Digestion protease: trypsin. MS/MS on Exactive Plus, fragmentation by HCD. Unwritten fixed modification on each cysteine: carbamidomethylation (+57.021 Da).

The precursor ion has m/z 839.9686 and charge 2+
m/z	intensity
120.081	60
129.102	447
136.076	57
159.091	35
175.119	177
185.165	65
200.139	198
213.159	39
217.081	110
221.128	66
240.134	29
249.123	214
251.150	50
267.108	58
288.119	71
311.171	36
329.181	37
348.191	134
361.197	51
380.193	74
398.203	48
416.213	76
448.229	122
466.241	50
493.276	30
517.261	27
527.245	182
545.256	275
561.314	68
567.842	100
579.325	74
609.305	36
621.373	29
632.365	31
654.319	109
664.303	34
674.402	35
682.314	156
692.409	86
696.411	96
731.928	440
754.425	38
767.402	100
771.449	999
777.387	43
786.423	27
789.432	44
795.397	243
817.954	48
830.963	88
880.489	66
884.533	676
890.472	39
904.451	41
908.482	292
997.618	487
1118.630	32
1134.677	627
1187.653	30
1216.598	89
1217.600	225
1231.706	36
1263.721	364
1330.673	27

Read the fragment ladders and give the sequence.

Since the precursor at m/z 839.9686 has charge 2+, its neutral mass is 1677.923 Da.

Reading the y ions from the C-terminus, with water plus a proton (19.018) as the start:
y1 175.119: +156.101 = R
y2 361.197: +186.078 = W
y3 448.229: +87.032 = S
y4 561.314: +113.085 = L/I
y5 674.402: +113.088 = L/I
y6 771.449: +97.047 = P
y7 884.533: +113.084 = L/I
y8 997.618: +113.085 = L/I
y9 1134.677: +137.059 = H
y10 1263.721: +129.044 = E
Step from the final y ion to the whole peptide (MH+): 415.21 = unidentified residues

The b series goes from the N-terminus, and its starting value is a proton (1.007):
b2 217.081: +216.074 = a gap (could be D + T, or E + S, in either order)
b3 288.119: +71.038 = A
b4 416.213: +128.094 = K
b5 545.256: +129.043 = E
b6 682.314: +137.058 = H
b7 795.397: +113.083 = L/I
b8 908.482: +113.085 = L/I
b ion 1231.706: +323.224 = unidentified residues
Difference between MH+ less water and the last b ion: 429.21 = unidentified residues

What the steps support is (216.074 Da)AKEHLLPLLSWR; they leave the rest open. Any L could be I.

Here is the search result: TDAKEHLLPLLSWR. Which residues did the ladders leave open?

The gap of 216.074 is TD, calculated 216.075.
The peptide's calculated mass is 1677.920 Da.

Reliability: 99%
Fragment annotation: 771.449 (y6), 884.533 (y7), 1134.677 (y9), 997.618 (y8), 731.928 (y12^2+), 1263.721 (y10), 908.482 (b8), 545.256 (b5), 795.397 (b7), 200.139 (int. AK), 527.245 (b5-H2O), 175.119 (y1), 682.314 (b6), 448.229 (y3), 217.081 (b2), 654.319 (a6), 767.402 (a7), 567.842 (y9^2+), 696.411 (y11^2+), 830.963 (precursor-H2O^2+), 416.213 (b4), 380.193 (int. EHL), 288.119 (b3), 561.314 (y4), 880.489 (a8), 267.108 (int. EH), 361.197 (y2), 251.150 (int. HL), 466.241 (int. AKEH), 398.203 (b7^2+), 777.387 (b7-H2O), 890.472 (b8-H2O), 754.425 (y6-NH3), 329.181 (int. AKE), 311.171 (int. AKE-H2O), 1231.706 (b11), 674.402 (y5), 159.091 (Imm-W), 664.303 (b6-H2O), 632.365 (y10^2+), 493.276 (int. EHLL), 517.261 (a5)